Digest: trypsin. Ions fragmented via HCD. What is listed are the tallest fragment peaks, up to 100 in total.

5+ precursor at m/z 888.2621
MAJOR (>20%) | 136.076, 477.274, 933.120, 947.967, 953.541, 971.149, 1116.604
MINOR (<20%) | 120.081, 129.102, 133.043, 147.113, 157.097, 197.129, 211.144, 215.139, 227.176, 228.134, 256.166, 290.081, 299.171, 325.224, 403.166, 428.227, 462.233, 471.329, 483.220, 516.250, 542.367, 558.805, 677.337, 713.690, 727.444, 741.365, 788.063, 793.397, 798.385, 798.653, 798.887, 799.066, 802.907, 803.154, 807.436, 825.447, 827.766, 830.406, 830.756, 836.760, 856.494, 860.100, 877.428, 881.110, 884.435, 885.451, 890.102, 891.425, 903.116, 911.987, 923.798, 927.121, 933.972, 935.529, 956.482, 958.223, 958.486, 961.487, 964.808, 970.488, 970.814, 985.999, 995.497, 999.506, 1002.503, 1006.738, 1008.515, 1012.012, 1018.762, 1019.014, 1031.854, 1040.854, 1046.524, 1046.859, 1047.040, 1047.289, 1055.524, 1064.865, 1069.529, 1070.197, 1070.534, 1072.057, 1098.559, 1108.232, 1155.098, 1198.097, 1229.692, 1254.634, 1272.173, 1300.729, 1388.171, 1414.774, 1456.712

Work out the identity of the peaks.
147.113 y1 +K; 471.329 y4 +PVK; 542.367 y5 +A; 727.444 y7 +GQ; 856.494 y8 +E; 953.541 y9 +P; 477.274 y9++; 1116.604 y10 +Y; 558.805 y10++; 1229.692 y11 +L; 1300.729 y12 +A; 1414.774 y13 +N; 1272.173 y23++; 428.227 b4; 677.337 b12++; 741.365 b13++ +Q; 798.385 b14++ +N; 891.425 b15++ +W; 947.967 b16++ +L; 1012.012 b17++ +K; 1069.529 b18++ +D; 1198.097 b21++ +GTV; 799.066 b21+++; 1254.634 b22++ +L; 836.760 b22+++; 890.102 b23+++ +C[Carbamidomethyl]; 933.120 b24+++ +E; 970.814 b25+++ +L; 1008.515 b26+++ +I; 1046.524 b27+++ +N; 1070.197 b28+++ +A; 129.102 y1-H2O; 935.529 y9-H2O; 157.097 internal VG; 197.129 internal PV; 227.176 internal LI; 228.134 internal IN; 290.081 internal C[Carbamidomethyl]E; 299.171 internal INA; 325.224 internal PVK; 403.166 internal LC[Carbamidomethyl]E; 462.233 internal NALY; 483.220 internal PEGQA; 516.250 internal LC[Carbamidomethyl]EL; 120.081 immonium F; 133.043 immonium C(cam); 136.076 immonium Y; 798.887 b14++ isotope; 971.149 b25+++ isotope; 1046.859 b27+++ isotope; 1070.534 b28+++ isotope

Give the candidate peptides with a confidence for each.
DVGRPQPGRENFQNWLKDGTVLC[Carbamidomethyl]ELINALYPEGQAPVKK (prob. 0.99)

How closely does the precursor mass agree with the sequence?
m/z (calc) = 888.2613; error = +0.9 ppm.

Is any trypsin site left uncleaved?
Cleavage did not occur after R9, K17 and K38; the total is 3.

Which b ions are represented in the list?
b4, b12, b13, b14, b15, b16, b17, b18, b21, b22, b23, b24, b25, b26, b27 and b28.